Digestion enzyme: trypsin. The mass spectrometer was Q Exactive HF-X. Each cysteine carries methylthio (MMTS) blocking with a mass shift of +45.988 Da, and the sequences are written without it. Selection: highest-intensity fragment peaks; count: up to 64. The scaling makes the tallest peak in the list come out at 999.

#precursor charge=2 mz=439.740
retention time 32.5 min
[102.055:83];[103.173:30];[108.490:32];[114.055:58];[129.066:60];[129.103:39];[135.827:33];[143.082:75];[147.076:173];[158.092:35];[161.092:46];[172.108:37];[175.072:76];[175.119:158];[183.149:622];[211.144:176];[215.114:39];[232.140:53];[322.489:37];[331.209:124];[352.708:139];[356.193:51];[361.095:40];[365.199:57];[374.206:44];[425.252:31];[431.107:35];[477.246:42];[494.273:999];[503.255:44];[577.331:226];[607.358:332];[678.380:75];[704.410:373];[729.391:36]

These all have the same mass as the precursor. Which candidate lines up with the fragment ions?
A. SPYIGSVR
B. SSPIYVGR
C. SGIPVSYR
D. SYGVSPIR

SSPIYVGR, listed as B. Matching b and y ions: 1 for A, 8 for B, 1 for C and 1 for D.

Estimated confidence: 99%
What each peak is:
m/z 147.076: a2+
m/z 158.092: y1-NH3+
m/z 175.072: b2+
m/z 175.119: y1+
m/z 183.149: internal PI-CO
m/z 211.144: internal PI
m/z 215.114: y2-NH3+
m/z 232.140: y2+
m/z 331.209: y3+
m/z 352.708: y6++
m/z 374.206: internal PIY
m/z 477.246: y4-NH3+
m/z 494.273: y4+
m/z 607.358: y5+
m/z 704.410: y6+